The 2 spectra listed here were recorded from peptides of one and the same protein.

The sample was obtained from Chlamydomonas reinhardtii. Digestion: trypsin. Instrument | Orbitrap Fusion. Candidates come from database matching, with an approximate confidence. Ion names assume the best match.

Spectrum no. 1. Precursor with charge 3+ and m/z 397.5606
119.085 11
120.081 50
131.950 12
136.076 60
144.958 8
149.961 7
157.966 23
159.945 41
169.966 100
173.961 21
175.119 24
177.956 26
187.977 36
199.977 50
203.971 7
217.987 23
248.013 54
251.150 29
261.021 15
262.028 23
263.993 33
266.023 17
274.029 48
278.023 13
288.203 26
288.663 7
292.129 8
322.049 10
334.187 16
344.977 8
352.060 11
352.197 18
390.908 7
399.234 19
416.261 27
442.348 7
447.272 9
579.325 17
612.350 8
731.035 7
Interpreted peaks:
| m/z | ion |
|---|---|
| 136.076 | imm Y |
| 120.081 | imm F |
| 251.150 | b2 |
| 416.261 | y3 |
| 288.203 | y2 |
| 175.119 | y1 |
| 399.234 | y3-NH3 |
| 352.197 | b3 |
| 579.325 | y4 |
| 334.187 | b3-H2O |
| 447.272 | b4-H2O |
| 612.350 | b5 |
Putative peptide: LHTIFYQIR
Posterior probability: 0.99
Other candidates: -

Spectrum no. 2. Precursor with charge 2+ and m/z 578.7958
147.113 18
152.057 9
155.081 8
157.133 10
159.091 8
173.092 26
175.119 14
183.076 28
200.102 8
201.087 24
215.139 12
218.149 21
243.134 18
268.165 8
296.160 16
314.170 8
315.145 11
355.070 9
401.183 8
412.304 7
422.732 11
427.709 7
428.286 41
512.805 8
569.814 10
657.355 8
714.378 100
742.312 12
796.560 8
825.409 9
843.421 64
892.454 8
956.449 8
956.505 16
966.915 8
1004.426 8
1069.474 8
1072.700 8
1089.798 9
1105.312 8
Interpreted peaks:
| m/z | ion |
|---|---|
| 714.378 | y7 |
| 843.421 | y8 |
| 428.286 | y4 |
| 183.076 | b2-H2O |
| 173.092 | a2 |
| 201.087 | b2 |
| 218.149 | y2 |
| 243.134 | internal LE |
| 147.113 | y1 |
| 296.160 | b3-H2O |
| 956.505 | y9 |
| 215.139 | internal LE-CO |
| 825.409 | y8-H2O |
| 657.355 | y6 |
| 314.170 | b3 |
Putative peptide: EALEGNDPLAK
Posterior probability: 0.99
Other candidates: -

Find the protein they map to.
Coatomer subunit beta (CHLRE_04g217921v5, A0A2K3DTG4).

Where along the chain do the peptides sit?
EALEGNDPLAK (26-36), LHTIFYQIR (439-447).

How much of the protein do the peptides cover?
20 of 966 amino acid residues (2%).